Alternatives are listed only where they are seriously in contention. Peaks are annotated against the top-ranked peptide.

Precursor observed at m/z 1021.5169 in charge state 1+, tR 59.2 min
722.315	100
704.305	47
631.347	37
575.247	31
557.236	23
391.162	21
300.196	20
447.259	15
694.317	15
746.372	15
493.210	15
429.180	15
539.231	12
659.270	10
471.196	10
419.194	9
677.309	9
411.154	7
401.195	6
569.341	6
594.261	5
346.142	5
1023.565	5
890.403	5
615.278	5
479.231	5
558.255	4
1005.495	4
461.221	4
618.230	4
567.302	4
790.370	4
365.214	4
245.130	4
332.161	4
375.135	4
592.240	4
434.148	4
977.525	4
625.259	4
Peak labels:
245.13  int FP
300.20  y(3)
332.16  int PSF
391.16  b(3)
447.26  y(4)
557.24  b(5)-H2O
575.25  b(5)
631.35  y(6)
694.32  a(6)
704.31  b(6)-H2O
722.32  b(6)
746.37  y(7)
890.40  b(8)
Potential peptides:
  FQDPSFPAI (confidence 0.99)
Modified residues: none | Calculated monoisotopic mass: 1020.4916 Da | Precursor mass error: +17.6 ppm | Share of listed intensity explained: 67% | Protein: Calpain-2 catalytic subunit (CAPN2, P17655) | Organism: Homo sapiens | Precursor neutral mass: 1020.510 Da

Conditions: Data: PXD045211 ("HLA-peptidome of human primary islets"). The material is from Homo sapiens. Recorded for this sample: material: pancreatic islets; clinical group: non-diabetic donor; treatment: none (untreated); extract: HLA class I-bound peptides (W6/32 immunoprecipitation). Protease digestion: not performed. Spectra were acquired on timsTOF SCP.